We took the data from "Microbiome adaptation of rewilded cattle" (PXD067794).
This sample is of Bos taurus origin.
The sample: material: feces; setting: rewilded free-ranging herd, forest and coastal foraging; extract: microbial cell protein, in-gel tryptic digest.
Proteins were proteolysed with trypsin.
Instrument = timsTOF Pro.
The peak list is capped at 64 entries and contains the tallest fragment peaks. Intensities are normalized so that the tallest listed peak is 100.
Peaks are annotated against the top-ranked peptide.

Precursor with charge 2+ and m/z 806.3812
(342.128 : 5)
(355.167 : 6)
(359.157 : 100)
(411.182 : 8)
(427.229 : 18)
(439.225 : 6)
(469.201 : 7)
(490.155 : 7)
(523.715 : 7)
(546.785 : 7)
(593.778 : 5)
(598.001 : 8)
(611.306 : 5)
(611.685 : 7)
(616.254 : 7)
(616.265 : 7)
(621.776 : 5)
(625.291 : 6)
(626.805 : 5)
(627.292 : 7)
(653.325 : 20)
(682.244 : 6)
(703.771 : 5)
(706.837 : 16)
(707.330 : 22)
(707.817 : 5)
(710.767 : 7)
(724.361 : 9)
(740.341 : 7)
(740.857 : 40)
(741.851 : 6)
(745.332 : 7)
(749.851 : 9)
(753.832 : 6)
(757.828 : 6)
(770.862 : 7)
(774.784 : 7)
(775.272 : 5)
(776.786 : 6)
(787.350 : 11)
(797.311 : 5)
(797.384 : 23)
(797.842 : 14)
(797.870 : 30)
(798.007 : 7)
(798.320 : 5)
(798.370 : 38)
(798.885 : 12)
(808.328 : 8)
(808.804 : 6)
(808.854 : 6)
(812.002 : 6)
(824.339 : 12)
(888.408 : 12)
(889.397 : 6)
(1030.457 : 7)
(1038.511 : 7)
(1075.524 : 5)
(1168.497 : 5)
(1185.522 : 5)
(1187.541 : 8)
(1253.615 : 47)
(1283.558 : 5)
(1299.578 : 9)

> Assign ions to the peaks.
mz,ion
342.128,y3-NH3
359.157,y3
427.229,b5
469.201,y4-H2O
616.254,y5
621.776,y12^2
653.325,b7
706.837,y14^2
707.330,b8-NH3
724.361,b8
770.862,y15^2
797.384,p-H2O^2
797.870,p-NH3^2
798.370,p-NH3^2 iso1
888.408,y8
1168.497,y11-NH3
1185.522,y11
1253.615,b13
1299.578,y13

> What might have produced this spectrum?
AQLGGPEAGKSEQPEN, 99%

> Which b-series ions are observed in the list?
b5, b7, b8 and b13.

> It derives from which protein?
Heat shock protein beta-1 (HSPB1, Q3T149), residues 185 to 200.